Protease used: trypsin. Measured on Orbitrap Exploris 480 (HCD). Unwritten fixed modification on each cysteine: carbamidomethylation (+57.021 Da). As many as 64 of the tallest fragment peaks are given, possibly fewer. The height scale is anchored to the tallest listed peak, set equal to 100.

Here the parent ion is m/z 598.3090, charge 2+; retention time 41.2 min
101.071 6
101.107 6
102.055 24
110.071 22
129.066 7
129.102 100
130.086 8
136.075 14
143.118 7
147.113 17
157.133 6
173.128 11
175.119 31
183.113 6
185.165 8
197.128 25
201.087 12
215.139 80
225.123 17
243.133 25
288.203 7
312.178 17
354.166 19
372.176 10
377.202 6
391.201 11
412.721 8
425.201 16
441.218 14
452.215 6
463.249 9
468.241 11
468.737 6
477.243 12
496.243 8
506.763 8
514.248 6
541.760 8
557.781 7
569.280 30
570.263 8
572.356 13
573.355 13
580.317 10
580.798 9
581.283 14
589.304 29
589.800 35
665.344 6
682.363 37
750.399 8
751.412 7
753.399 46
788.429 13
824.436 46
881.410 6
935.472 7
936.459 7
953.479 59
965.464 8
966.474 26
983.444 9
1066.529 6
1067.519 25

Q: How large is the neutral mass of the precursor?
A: Mass (neutral) 1194.603 Da, computed as (m/z − 1.00728) × 2.

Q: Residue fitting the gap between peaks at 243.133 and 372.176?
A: Here the gap is 129.043, a match for glutamate (E) with its residue mass of 129.043.

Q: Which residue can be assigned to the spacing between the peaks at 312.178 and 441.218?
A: The spacing comes out at 129.040. That corresponds to glutamate (E), residue mass 129.043.

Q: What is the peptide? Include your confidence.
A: EIEAALQEHR
Reliability: very high

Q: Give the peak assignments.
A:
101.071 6 immonium Q
101.107 6 ?
102.055 24 a1
110.071 22 immonium H
129.066 7 ?
129.102 100 ?
130.086 8 ?
136.075 14 ?
143.118 7 ?
147.113 17 ?
157.133 6 ?
173.128 11 ?
175.119 31 y1
183.113 6 ?
185.165 8 ?
197.128 25 ?
201.087 12 internal-EA
215.139 80 a2
225.123 17 b2-H2O
243.133 25 b2
288.203 7 ?
312.178 17 y2
354.166 19 b3-H2O
372.176 10 b3
377.202 6 y6²⁺
391.201 11 ?
412.721 8 y7²⁺
425.201 16 b4-H2O
441.218 14 y3
452.215 6 ?
463.249 9 ?
468.241 11 y8-H2O²⁺
468.737 6 ?
477.243 12 y8²⁺
496.243 8 b5-H2O
506.763 8 ?
514.248 6 b5
541.760 8 ?
557.781 7 ?
569.280 30 y4
570.263 8 ?
572.356 13 ?
573.355 13 ?
580.317 10 ?
580.798 9 ?
581.283 14 ?
589.304 29 precursor-H2O²⁺
589.800 35 precursor-H2O²⁺ isotope
665.344 6 ?
682.363 37 y5
750.399 8 ?
751.412 7 ?
753.399 46 y6
788.429 13 ?
824.436 46 y7
881.410 6 ?
935.472 7 y8-H2O
936.459 7 y8-NH3
953.479 59 y8
965.464 8 ?
966.474 26 ?
983.444 9 ?
1066.529 6 ?
1067.519 25 ?

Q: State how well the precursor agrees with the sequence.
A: That is an error of +3.5 ppm, since the calculated m/z is 598.3069.

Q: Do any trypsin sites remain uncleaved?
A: The peptide contains none.

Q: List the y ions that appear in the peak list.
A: y1, y2, y3, y4, y5, y6, y7 and y8.